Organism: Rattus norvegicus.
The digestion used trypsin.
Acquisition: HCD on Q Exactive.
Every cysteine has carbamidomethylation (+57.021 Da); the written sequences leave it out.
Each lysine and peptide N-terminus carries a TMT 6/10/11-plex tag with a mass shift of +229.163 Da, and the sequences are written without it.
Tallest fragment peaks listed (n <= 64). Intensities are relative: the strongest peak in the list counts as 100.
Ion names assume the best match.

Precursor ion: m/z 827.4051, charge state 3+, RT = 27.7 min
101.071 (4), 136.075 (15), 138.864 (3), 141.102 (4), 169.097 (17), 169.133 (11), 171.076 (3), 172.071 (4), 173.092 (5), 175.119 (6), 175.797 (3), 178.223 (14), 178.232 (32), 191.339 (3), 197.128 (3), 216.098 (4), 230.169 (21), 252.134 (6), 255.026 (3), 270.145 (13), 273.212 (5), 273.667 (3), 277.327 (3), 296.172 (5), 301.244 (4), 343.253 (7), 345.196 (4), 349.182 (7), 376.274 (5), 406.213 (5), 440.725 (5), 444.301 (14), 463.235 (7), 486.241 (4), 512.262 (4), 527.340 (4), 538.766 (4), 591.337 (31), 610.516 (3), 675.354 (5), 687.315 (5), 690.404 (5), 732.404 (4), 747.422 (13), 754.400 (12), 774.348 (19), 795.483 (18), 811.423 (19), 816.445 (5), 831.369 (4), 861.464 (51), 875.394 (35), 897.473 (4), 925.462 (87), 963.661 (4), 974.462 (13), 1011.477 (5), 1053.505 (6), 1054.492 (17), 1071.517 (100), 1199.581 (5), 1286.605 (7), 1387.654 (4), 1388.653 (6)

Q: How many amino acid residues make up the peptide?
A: 21 residues long.

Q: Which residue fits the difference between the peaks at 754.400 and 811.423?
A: gap=57.023; residue=glycine (G); residue mass=57.021

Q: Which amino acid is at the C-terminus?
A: The residue is arginine (R).

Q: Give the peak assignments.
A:
y1+ +R	175.119
y3+ +SS	349.182
y4+ +H	486.241
y6+ +SN	687.315
y7+ +S	774.348
y8+ +T	875.394
y9+ +V	974.462
y10+ +P	1071.517
y11+ +Q	1199.581
y12+ +S	1286.605
y13+ +T	1387.654
b1+ +L	343.253
b2+ +T	444.301
b3+ +M(+15.99)	591.337
b4+ +Y	754.400
b5+ +G	811.423
b6+ +N	925.462
y10-H2O+	1053.505
y10-NH3+	1054.492
b3-CH4SO+	527.340
b4-CH4SO+	690.404
b5-CH4SO+	747.422
b6-CH4SO+	861.464
a6+	897.473
int(PA-CO)	141.102
int(PA)	169.097
int(PV-CO)	169.133
int(GN)	172.071
int(AT)	173.092
int(PV)	197.128
int(SQ)	216.098
int(PAT-H2O)	252.134
int(PAT)	270.145
Q immonium	101.071
Y immonium	136.075
cleaved tag	230.169
y13+ 13C	1388.653

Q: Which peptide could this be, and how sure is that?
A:
1. LTM(+15.99)YGNPATSQPVTSSNHSSR: 0.99

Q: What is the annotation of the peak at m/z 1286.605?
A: At m/z 1286.605 the ion is y12+, which denotes the last 12 residues (SQPVTSSNHSSR), charge 1+.

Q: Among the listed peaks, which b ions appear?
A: b1, b2, b3, b4, b5 and b6.